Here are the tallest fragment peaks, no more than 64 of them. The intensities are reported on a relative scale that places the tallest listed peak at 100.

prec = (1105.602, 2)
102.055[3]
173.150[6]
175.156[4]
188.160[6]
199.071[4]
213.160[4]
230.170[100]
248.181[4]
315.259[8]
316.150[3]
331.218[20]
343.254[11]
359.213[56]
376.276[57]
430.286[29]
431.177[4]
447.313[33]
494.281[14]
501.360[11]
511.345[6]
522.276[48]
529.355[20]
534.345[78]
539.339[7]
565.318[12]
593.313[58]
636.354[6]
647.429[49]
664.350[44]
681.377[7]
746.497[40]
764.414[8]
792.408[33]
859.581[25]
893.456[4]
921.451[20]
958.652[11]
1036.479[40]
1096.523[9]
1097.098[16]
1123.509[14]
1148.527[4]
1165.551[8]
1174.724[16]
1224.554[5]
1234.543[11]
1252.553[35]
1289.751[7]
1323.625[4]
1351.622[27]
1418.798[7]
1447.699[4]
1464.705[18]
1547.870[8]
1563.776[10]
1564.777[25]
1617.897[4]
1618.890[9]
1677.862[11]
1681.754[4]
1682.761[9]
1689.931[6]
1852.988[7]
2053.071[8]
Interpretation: [TMT6plex]-EYAAQEDSEVIVISAK[TMT6plex] [confident]
Theoretical neutral mass: 2209.1884 Da | Explained intensity: 83% | Bond coverage: 15 of 15 | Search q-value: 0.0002 | Stretches of unproven order: none
What each peak is: y1 = 376.276, y2 = 447.313, y3 = 534.345, y4 = 647.429, y5 = 746.497, y6 = 859.581, y7 = 958.652, y9 = 1174.724, y10 = 1289.751, y11 = 1418.798, y13 = 1617.897, b1 = 359.213, b2 = 522.276, b3 = 593.313, b4 = 664.350, b5 = 792.408, b6 = 921.451, b7 = 1036.479, b8 = 1123.509, b9 = 1252.553, b10 = 1351.622, b11 = 1464.705, b12 = 1563.776, y2-NH3 = 430.286, b9-H2O = 1234.543, a1 = 331.218, a2 = 494.281, a3 = 565.318, a4 = 636.354, a5 = 764.414, a6 = 893.456, a9 = 1224.554, a10 = 1323.625, precursor-NH3^2 = 1097.098, internal-VI = 213.160, internal-SEV = 316.150, internal-DSEV = 431.177, immonium E = 102.055, whole tag = 230.170

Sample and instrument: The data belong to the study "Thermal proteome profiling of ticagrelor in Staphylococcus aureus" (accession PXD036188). Taxon: Staphylococcus aureus. Two-dimensional thermal proteome profiling (temperature and ticagrelor concentration) was used to find proteins whose stability or abundance changes when Staphylococcus aureus lysate or live cells are exposed to the antiplatelet drug ticagrelor. This was part of a study of drug combinations in Gram-positive bacteria, where ticagrelor synergised with cationic antibiotics. Protease: trypsin. Tandem mass spectra were obtained on Q Exactive.